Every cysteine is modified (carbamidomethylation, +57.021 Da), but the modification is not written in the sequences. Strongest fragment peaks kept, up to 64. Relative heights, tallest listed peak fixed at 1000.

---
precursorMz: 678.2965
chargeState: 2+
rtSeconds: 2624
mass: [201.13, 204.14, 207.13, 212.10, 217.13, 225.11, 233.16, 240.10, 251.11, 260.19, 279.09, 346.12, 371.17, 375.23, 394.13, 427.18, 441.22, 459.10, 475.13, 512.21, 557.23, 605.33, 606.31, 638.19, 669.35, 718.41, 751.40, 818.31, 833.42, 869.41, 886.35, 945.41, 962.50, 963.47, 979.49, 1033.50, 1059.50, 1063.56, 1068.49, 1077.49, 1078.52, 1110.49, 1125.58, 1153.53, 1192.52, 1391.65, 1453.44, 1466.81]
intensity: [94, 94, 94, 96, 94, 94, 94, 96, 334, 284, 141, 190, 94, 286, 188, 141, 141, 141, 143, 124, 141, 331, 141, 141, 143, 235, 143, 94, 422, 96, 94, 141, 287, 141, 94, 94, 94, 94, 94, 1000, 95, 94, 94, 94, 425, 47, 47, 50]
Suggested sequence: YDDEDITEDLK [possible, 50%]; alternatively YDDEDITEDIK [possible, 50%]
Mass alone cannot separate the I and L versions.
Precursor neutral mass: 1354.578 Da
Interpreted peaks, taking the likeliest candidate: 260.19 -> y2, 375.23 -> y3, 394.13 -> b3, 475.13 -> DDED internal, 638.19 -> b5, 833.42 -> y7, 1059.50 -> y9-H2O, 1077.49 -> y9, 1192.52 -> y10

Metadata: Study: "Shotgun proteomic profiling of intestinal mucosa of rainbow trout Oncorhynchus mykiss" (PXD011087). Origin (species): Oncorhynchus mykiss. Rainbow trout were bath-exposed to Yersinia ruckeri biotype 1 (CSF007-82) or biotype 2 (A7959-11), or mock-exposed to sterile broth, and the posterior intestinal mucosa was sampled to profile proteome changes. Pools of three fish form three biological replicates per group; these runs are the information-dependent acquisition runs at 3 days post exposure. Sample conditions: material: posterior intestinal mucosa; treatment: Yersinia ruckeri biotype 2 (A7959-11) bath exposure; time: 3 days post exposure; extract: FASP tryptic digest. The protein sample was treated with trypsin for digestion. Tandem mass spectra were obtained on TripleTOF 5600.